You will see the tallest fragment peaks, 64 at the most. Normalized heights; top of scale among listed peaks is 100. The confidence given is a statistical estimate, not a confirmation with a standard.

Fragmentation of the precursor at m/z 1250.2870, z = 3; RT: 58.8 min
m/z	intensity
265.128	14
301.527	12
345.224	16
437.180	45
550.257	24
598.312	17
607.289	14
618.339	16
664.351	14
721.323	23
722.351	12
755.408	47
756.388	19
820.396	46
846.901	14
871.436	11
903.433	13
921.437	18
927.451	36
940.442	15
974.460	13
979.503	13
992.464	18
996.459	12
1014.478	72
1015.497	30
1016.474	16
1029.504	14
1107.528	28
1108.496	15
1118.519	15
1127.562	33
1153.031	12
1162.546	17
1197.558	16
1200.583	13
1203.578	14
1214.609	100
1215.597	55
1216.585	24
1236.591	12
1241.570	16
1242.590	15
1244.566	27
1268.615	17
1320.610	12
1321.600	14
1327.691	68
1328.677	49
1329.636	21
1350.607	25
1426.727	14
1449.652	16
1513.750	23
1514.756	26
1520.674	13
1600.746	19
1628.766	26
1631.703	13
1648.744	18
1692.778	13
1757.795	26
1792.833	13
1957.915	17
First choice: [+27.9949]-HVGDLGNVTADKDGVADVSIEDSVISLSGDHC[+57.0215]IIGR
Match probability: 0.75
Neutral mass: 3747.839 Da
Peak identities: 1214.61: y11, 1014.48: y9, 1327.69: y12, 755.41: y6, 820.40: b8, 437.18: b4, 927.45: y8, 1127.56: y10, 1107.53: b11, 1514.76: y29++, 1350.61: b13, 550.26: b5, 721.32: b7, 1513.75: y14, 992.46: b10, 921.44: b9, 345.22: y3, 618.34: y5, 1197.56: y11-NH3, 1118.52: b22++, 607.29: b6, 265.13: b2, 846.90: b17++, 1426.73: y13, 664.35: y12++, 974.46: b10-H2O, 903.43: b9-H2O, 1692.78: b17, 979.50: y18++, 1153.03: b23-H2O++, 996.46: y9-H2O

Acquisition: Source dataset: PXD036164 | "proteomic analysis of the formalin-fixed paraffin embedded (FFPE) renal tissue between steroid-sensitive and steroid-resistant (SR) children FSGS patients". Species of origin: Homo sapiens. Sample details: material: kidney biopsy, formalin-fixed paraffin-embedded; clinical group: focal segmental glomerulosclerosis (children). Peptides were produced with trypsin as the protease. The measurements used Q Exactive HF as the mass spectrometer and HCD for fragmentation.